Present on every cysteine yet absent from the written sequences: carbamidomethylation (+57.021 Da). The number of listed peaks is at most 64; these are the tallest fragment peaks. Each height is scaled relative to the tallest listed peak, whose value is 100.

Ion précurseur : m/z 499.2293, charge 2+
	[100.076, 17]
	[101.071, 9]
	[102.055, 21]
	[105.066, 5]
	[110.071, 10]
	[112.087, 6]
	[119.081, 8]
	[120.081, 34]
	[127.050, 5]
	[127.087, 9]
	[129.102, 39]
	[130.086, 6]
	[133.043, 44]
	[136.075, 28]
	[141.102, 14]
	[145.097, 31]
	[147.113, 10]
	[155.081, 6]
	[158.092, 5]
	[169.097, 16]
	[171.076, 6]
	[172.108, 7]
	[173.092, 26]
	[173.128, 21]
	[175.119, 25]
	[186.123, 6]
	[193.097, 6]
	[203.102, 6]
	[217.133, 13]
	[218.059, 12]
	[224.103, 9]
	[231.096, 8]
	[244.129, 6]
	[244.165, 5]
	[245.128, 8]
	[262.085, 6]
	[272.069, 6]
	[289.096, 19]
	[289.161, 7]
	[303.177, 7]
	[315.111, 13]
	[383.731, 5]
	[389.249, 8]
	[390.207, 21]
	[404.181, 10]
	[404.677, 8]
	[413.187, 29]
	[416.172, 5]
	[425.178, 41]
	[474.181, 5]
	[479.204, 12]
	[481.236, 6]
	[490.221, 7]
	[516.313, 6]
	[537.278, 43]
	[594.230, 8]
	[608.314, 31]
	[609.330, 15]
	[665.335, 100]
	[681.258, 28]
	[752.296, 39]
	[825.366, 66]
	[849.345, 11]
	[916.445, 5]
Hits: {"ATCGAFTNR": "99%"}
PTMs: only the fixed ones | Formula: C40H64N14O14S | Calculated monoisotopic mass: 996.4447 Da | Error: -0.7 ppm | Backbone bonds with an ion: 7 of 8 | Species: Marchantia polymorpha | Precursor neutral mass: 996.444 Da | Order not shown by the fragments: A1-T2
Fragment assignments: imm. R-17 112.087 | imm. F 120.081 | imm. C(cam) 133.043 | a2 145.097 | b2-18 155.081 | y1-17 158.092 | b2 173.092 | y1 175.119 | int. CG 218.059 | int. TC 262.085 | int. CGA 289.096 | y2 289.161 | b3-18 315.111 | y3 390.207 | y7-18^2 404.181 | y7-17^2 404.677 | y7^2 413.187 | precursor-18^2 490.221 | y4 537.278 | y5 608.314 | y6 665.335 | y7 825.366
Likely co-fragmented peptide: KDDDEEESQSGYGYGGKK [z=4] - y1 147.113 | b2 244.129 | y4 389.249 | b4 474.181 | y6 609.330 | y9 916.445

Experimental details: Organism of origin: Marchantia polymorpha. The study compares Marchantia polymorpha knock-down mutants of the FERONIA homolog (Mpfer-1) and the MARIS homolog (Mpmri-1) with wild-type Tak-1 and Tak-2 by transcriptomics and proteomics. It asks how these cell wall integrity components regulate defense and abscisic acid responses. Sample conditions: run type: fraction series; material: thallus with rhizoids; pooled conditions: Tak-1, Tak-2, Mpfer-1, Mpmri-1; extract: strong cation exchange fractionation; fraction: SCX fraction 7. Proteolytic enzyme: trypsin. Acquisition: HCD on Q Exactive Plus.